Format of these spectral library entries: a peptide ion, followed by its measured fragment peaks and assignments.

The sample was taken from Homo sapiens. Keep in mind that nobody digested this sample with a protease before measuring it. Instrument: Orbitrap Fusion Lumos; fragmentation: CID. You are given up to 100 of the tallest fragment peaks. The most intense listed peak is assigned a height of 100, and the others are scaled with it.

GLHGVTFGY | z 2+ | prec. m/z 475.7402
136.076 4 imm. Y
147.044 2
151.081 2
151.088 1
165.055 11
178.261 7
182.081 21 y1
183.113 2
193.097 8
193.138 2
202.107 4
205.097 2
221.128 4
239.103 31 y2
249.123 4
284.683 2
306.144 1 internal TFG
308.172 2 b3
309.707 1
334.728 5
354.128 2
365.193 3 b4
369.122 5
371.205 5
375.767 2
376.198 4 b8-H2O^2
378.910 1
380.251 2
384.737 2
385.203 3 b8^2
386.171 15 y3
392.149 10
402.145 2
410.269 12
412.274 2
412.607 2
417.726 2
418.075 2
421.256 3
422.269 6
425.743 3
425.775 2
426.273 3
434.778 2
436.266 9
439.267 5
439.441 2
439.606 2
440.279 7
442.790 2
442.955 4
443.730 2
444.686 2
444.723 3
446.251 4 b5-H2O
452.738 14
453.200 3
457.232 2
457.278 11
457.728 9
458.290 100
459.280 7
485.236 1
485.287 2
487.219 9 y4
506.190 1
526.325 1
526.827 1
532.328 3
536.317 2
540.673 1
543.256 2
547.299 4 b6-H2O
560.282 9
565.309 21 b6
571.369 3
571.768 2
572.619 2
573.703 2
574.035 2
576.370 2
581.829 1
582.331 3
585.373 3
598.318 4
613.812 6
620.847 1
621.351 2
626.378 2
643.309 1 y6
646.720 2
668.428 1
680.409 1
685.390 2
694.367 14 b7-H2O
712.378 46 b7
751.389 3 b8-H2O
769.400 52 b8
769.487 4
786.379 1
Assignment confidence: 99%

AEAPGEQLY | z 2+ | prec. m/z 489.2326
151.080 7
151.088 6
155.081 2 internal PG
165.054 4
166.086 8
173.092 6 a2
178.260 32
182.081 15 y1
201.087 25 b2
223.107 7
227.138 2
239.102 2
246.133 2
261.123 2
272.124 46 b3
295.164 5 y2
300.155 5
306.144 2
310.139 2
316.164 4
322.201 8
334.139 2
336.706 2
349.150 4
352.150 2
357.176 2
358.180 4
360.155 2
369.175 4 b4
374.207 4
378.224 18
382.711 2
389.253 5
389.588 2
389.922 2
397.209 2
398.695 2
400.985 11
403.862 2
405.212 2 y3-H2O
406.716 2
408.180 2
409.219 7
413.239 10
417.220 5
418.995 7
423.224 36 y3
423.256 2
432.237 2
438.197 29
438.291 2
443.027 2
444.655 5
448.239 6
449.241 7
449.576 7
449.912 2
453.173 2
454.221 2
457.760 2
466.656 5
467.211 2
468.369 1
470.274 2
470.766 2
470.903 2
471.101 2
471.182 2
471.212 2
471.244 11
471.291 5
471.713 5
498.372 2
502.214 2
522.301 2
530.305 7
541.298 27
547.372 2
551.281 5
555.240 41 b6
566.258 14
569.294 2
571.304 4
581.377 2
609.280 3
626.361 11
628.377 6
643.387 9
664.344 2
669.357 7
672.404 5
679.341 4
683.302 6 b7
706.340 100 y6
740.397 7
742.455 2
755.405 16
777.425 6
796.383 33 b8
812.423 7
Assignment confidence: 99%

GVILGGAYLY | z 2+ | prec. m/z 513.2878
151.079 7
151.086 36
165.055 4
173.128 7
178.261 100
182.081 31 y1
201.123 5
228.134 36 internal LGG
241.082 4
253.119 4
263.107 4
265.234 4
270.181 18 b3
277.156 4 y2-H2O
279.133 20
283.129 6
284.682 3
295.165 7 y2
323.638 3
325.163 5
327.202 4
328.223 5
329.116 7
332.163 12
333.156 4
360.212 15
371.226 4
383.265 21 b4
385.237 12
388.150 18
391.742 4
393.185 6
396.211 4
413.271 17
413.303 4
416.228 5
421.285 20
423.231 4
424.729 5
427.762 13
428.249 31
430.683 5
439.272 4
439.687 19
440.243 4
440.285 5 b5
447.223 10
447.730 13
449.214 4
453.209 21
457.207 19
457.246 4
458.228 29 y3
462.591 4
469.327 14
470.289 13
477.173 6
477.211 7
484.752 4
485.270 5
490.224 4
490.439 4
491.262 21
494.750 5
495.150 7
495.185 22
495.224 46
495.260 15
496.392 6
497.311 5 b6
537.518 6
553.895 4
568.345 26 b7
569.335 15
573.230 12
579.023 4
586.289 5 y5
596.274 6
597.275 7
598.286 14
610.407 4
637.271 4
638.292 6
639.280 4
639.668 4
643.308 39 y6
665.264 13
698.227 6
731.412 7 b8
738.913 4
756.394 18 y7
774.309 4
786.356 4
791.337 5
809.356 5
825.414 30
844.497 44 b9
860.358 14
878.368 66
894.451 14
Assignment confidence: 99%

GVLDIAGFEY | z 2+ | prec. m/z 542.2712
151.085 43
168.479 3
178.253 9
178.262 78
179.109 3
182.081 17 y1
184.073 6
189.960 3
193.200 3
293.113 15 y2-H2O
301.216 3
311.124 5 y2
318.155 4
329.117 5
329.150 4
330.734 3
333.160 6
357.261 19
358.180 5
371.229 5
375.273 30
384.274 13
385.208 30 b4
414.214 6
432.224 6
442.316 5
444.244 6
451.759 4
458.192 4 y3
460.255 4
462.319 3
466.059 27
478.196 3
484.070 4
485.238 4
485.635 17
485.970 3
498.293 95 b5
498.337 5
506.209 10
507.185 4
507.221 13
507.260 12
507.393 4
509.997 3
510.289 3
513.652 15
513.986 34
514.319 17
515.214 56 y4
523.685 5
523.768 4
524.090 5
524.219 5
524.260 24
524.322 13
525.107 53
525.232 14
525.359 7
525.400 69
527.297 6
569.329 47 b6
586.252 100 y5
627.366 6
641.174 6
652.338 13
655.374 7
699.336 41 y6
773.419 24 b8
806.129 4
814.364 10 y7
865.395 3
902.459 34 b9
1008.913 4
1070.389 4
Assignment confidence: 99%

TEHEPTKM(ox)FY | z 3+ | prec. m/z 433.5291
129.102 4
136.076 16 imm. Y
151.087 21
157.061 4
165.054 11
175.119 14
178.261 69
182.081 28 y1
202.082 5
203.103 4 a2
208.953 17
210.950 17
227.139 5
231.098 4 b2
232.140 10
252.154 4
262.151 11
312.177 4
312.715 15
318.922 11
320.919 86
322.916 68
325.703 10
332.697 9
345.014 5
345.224 4
348.153 4 b6^2
349.151 11
353.753 18
355.157 3
357.835 3
361.025 3
363.023 5
364.173 5
367.209 4
376.214 3
381.208 4
389.251 10
394.904 5
401.225 13
401.695 4 y6^2
402.204 4
406.191 12
406.742 3
412.191 76
412.865 17
414.801 3
414.867 13
414.934 11
415.122 5
415.717 24
415.767 9
415.821 5
415.860 13
416.186 10
416.711 3
417.034 10
418.194 66
418.498 5
419.726 4
421.207 5
421.857 5
423.863 4
425.000 3
425.329 3
438.245 12
442.273 4
457.287 3
468.185 9
471.263 3
482.283 11
485.719 4 b8^2
496.242 4
497.198 13 b4
500.294 24
500.740 8
510.780 5
519.776 4
523.753 4
525.734 4 y8-H2O^2
527.254 6
534.744 9 y8^2
536.760 3
541.244 5
541.349 16
545.255 20
549.274 11
550.247 46 b9-H2O^2
557.285 4
559.252 100 b9^2
568.258 15
568.761 15
576.304 10
589.347 9
599.264 3 y9^2
604.278 8 y4
647.363 19
664.388 4
692.351 5
823.398 5 b7
Assignment confidence: 99%